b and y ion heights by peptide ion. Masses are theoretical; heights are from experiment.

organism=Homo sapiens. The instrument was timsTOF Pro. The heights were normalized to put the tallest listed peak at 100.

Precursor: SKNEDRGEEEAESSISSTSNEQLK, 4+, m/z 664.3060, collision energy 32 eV
#1 216.134;80 (b2)
#2 316.174;61 (y5²⁺)
#3 410.214;48 (y7²⁺)
#4 517.298;62 (y4)
#5 587.752;100 (b10²⁺)
#6 623.271;8 (b11²⁺)
#7 631.341;60 (y5)
#8 687.792;58 (b12²⁺)
#9 718.373;17 (y6)
#10 730.348;44 (b6)
#11 731.308;87 (b13²⁺)
#12 774.824;74 (b14²⁺)
#13 819.421;69 (y7)
#14 831.366;81 (b15²⁺)
#15 874.882;57 (b16²⁺)
#16 906.453;64 (y8)
#17 916.412;30 (b8)
#18 993.485;71 (y9)

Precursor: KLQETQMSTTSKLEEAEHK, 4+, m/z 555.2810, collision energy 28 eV
#1 284.172;24 (y2)
#2 370.245;16 (b3)
#3 413.214;46 (y3)
#4 473.737;33 (b8²⁺)
#5 484.251;22 (y4)
#6 492.261;26 (y8²⁺)
#7 499.287;29 (b4)
#8 535.777;29 (y9²⁺)
#9 586.301;81 (y10²⁺)
#10 600.335;41 (b5)
#11 613.294;20 (y5)
#12 636.825;71 (y11²⁺)
#13 680.341;100 (y12²⁺)
#14 728.394;41 (b6)
#15 742.337;31 (y6)
#16 745.861;20 (y13²⁺)
#17 809.891;32 (y14²⁺)
#18 855.421;24 (y7)
#19 859.434;12 (b7)
#20 860.415;28 (y15²⁺)
#21 983.516;3 (y8)
#22 1070.548;14 (y9)

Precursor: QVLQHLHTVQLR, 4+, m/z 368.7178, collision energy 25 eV
#1 416.262;66 (y3)
#2 433.764;100 (y7²⁺)
#3 515.330;76 (y4)
#4 616.378;60 (y5)
#5 753.437;52 (y6)
#6 866.521;54 (y7)

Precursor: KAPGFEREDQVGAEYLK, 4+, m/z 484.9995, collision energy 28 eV
#1 260.197;38 (y2)
#2 354.214;75 (b4)
#3 423.260;82 (y3)
#4 515.751;53 (b9²⁺)
#5 552.303;28 (y4)
#6 579.781;100 (b10²⁺)
#7 623.340;15 (y5)
#8 630.325;37 (b6)
#9 680.361;92 (y6)
#10 1030.495;31 (b9)

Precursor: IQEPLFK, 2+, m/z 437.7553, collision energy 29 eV
#1 242.150;46 (b2)
#2 294.181;79 (y2)
#3 407.265;45 (y3)
#4 504.318;100 (y4)
#5 581.329;64 (b5)

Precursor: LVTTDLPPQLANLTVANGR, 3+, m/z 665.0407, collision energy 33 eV
#1 314.207;35 (b3)
#2 346.183;65 (y3)
#3 415.255;35 (b4)
#4 417.220;100 (y4)
#5 516.289;49 (y5)
#6 530.282;30 (b5)
#7 617.337;59 (y6)
#8 627.352;16 (y12²⁺)
#9 643.366;32 (b6)
#10 675.878;79 (y13²⁺)
#11 730.421;14 (y7)
#12 732.420;47 (y14²⁺)
#13 837.472;48 (b8)
#14 840.457;64 (y16²⁺)
#15 844.464;55 (y8)
#16 915.501;53 (y9)
#17 965.530;34 (b9)
#18 1028.585;37 (y10)
#19 1253.696;6 (y12)

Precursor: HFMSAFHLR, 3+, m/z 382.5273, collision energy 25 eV
#1 285.135;71 (b2)
#2 288.203;72 (y2)
#3 425.262;100 (y3)
#4 431.224;14 (y7²⁺)
#5 572.330;91 (y4)
#6 643.367;75 (y5)
#7 730.399;32 (y6)

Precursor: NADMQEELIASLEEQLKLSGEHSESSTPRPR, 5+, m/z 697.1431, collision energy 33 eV
#1 301.114;44 (b3)
#2 400.722;34 (y7²⁺)
#3 432.155;26 (b4)
#4 465.244;18 (y8²⁺)
#5 508.760;53 (y9²⁺)
#6 525.326;48 (y4)
#7 560.213;25 (b5)
#8 577.289;100 (y10²⁺)
#9 626.373;41 (y5)
#10 670.321;51 (y12²⁺)
#11 689.256;28 (b6)
#12 713.405;25 (y6)
#13 713.837;59 (y13²⁺)
#14 770.379;54 (y14²⁺)
#15 800.437;25 (y7)
#16 818.299;49 (b7)
#17 834.427;40 (y15²⁺)
#18 929.480;20 (y8)
#19 931.383;12 (b8)
#20 954.998;53 (y17²⁺)
#21 1016.512;17 (y9)
#22 1084.041;40 (y19²⁺)
#23 1219.617;31 (y22²⁺)

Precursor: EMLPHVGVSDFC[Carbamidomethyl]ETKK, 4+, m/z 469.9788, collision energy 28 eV
#1 275.208;88 (y2)
#2 333.168;52 (y5²⁺)
#3 376.255;23 (y3)
#4 464.216;53 (y7²⁺)
#5 505.298;33 (y4)
#6 507.732;82 (y8²⁺)
#7 585.777;44 (y10²⁺)
#8 665.329;100 (y5)
#9 703.840;56 (y12²⁺)
#10 812.397;36 (y6)
#11 927.424;22 (y7)
#12 1014.456;33 (y8)
#13 1113.525;25 (y9)
#14 1170.546;58 (y10)
#15 1269.614;28 (y11)